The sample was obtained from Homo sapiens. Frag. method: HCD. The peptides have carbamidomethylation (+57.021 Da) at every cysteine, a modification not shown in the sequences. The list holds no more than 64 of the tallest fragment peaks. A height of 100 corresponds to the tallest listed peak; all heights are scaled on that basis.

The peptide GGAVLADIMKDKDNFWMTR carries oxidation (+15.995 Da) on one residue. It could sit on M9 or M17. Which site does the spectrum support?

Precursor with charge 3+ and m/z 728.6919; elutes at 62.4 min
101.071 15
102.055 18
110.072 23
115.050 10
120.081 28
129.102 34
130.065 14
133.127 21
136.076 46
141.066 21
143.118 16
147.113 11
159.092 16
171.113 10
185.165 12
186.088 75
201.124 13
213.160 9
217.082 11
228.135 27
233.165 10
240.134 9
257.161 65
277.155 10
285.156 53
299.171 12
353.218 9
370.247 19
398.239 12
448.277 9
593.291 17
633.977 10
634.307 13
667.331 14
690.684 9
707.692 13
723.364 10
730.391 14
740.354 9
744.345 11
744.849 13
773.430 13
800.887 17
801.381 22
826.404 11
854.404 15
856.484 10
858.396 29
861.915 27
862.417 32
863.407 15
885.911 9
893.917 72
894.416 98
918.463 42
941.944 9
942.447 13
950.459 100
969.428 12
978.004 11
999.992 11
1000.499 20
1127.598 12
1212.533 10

The site of modification is M9; the peptide is GGAVLADIM(ox)KDKDNFWMTR. For y4 at 593.291, y6 at 854.404 and y7 at 969.428, M9 gives a match and placement on M17 gives none.

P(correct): 0.99
Ions assigned: y4 at 593.291, y5 at 740.354, y6 at 854.404, y7 at 969.428, y9 at 1212.533, y11^2 at 744.345, y12^2 at 800.887, y13^2 at 858.396, y14^2 at 893.917, y15^2 at 950.459, y16^2 at 999.992, b2 at 115.050, b3 at 186.088, b4 at 285.156, b5 at 398.239, y14-CH4SO^2 at 861.915, y15-CH4SO^2 at 918.463, y15-NH3^2 at 941.944, b9-H2O at 826.404, a4 at 257.161, a5 at 370.247, internal GAV at 228.135, imm. F at 120.081, imm. W at 159.092, y11^2 iso1 at 744.849, y14-CH4SO^2 iso1 at 862.417, y14^2 iso1 at 894.416, y15-NH3^2 iso1 at 942.447, y16^2 iso1 at 1000.499